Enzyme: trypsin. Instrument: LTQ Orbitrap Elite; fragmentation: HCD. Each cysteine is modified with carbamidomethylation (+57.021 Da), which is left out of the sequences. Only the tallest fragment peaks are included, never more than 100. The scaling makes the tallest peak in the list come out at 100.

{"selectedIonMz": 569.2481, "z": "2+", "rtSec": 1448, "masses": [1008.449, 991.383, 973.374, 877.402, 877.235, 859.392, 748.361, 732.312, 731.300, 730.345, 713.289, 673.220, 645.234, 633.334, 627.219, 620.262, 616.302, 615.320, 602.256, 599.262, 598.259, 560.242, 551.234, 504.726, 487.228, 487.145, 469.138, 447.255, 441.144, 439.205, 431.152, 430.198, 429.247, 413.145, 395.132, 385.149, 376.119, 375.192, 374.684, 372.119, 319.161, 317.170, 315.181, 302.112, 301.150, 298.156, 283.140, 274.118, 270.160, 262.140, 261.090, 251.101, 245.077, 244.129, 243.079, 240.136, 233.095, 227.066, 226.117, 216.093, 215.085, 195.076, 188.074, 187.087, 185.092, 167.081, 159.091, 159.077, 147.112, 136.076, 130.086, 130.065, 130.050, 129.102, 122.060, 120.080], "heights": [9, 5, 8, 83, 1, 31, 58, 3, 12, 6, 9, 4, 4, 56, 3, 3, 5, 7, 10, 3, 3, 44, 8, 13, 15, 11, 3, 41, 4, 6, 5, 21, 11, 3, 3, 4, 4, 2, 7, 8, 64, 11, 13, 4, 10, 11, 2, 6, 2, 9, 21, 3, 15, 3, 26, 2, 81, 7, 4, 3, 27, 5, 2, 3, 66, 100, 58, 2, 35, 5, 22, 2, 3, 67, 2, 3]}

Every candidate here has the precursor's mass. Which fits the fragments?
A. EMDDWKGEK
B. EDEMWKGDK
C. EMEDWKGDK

Answer C: EMEDWKGDK. Matched fragment ions of the b and y series: 8 for A, 10 for B and 14 for C.

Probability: 0.99
Fragment matches: 129.102 y1-H2O, 130.086 y1-NH3, 147.112 y1, 159.091 immonium W, 227.066 internal ED-H2O, 233.095 a2, 243.079 b2-H2O, 244.129 y2-H2O, 245.077 internal ED, 261.090 b2, 262.140 y2, 274.118 internal DW-CO, 301.150 y3-H2O, 302.112 internal DW, 315.181 internal WK, 317.170 y5^2+, 319.161 y3, 372.119 b3-H2O, 374.684 y6^2+, 376.119 internal MED, 413.145 internal EDW-H2O, 429.247 y4-H2O, 430.198 y7-H2O^2+, 431.152 internal EDW, 439.205 y7^2+, 447.255 y4, 487.145 b4-H2O, 487.228 internal DWKG, 504.726 y8^2+, 560.242 p-H2O^2+, 615.320 y5-H2O, 616.302 y5-NH3, 633.334 y5, 730.345 y6-H2O, 748.361 y6, 859.392 y7-H2O, 877.402 y7, 973.374 b8-H2O, 991.383 b8, 1008.449 y8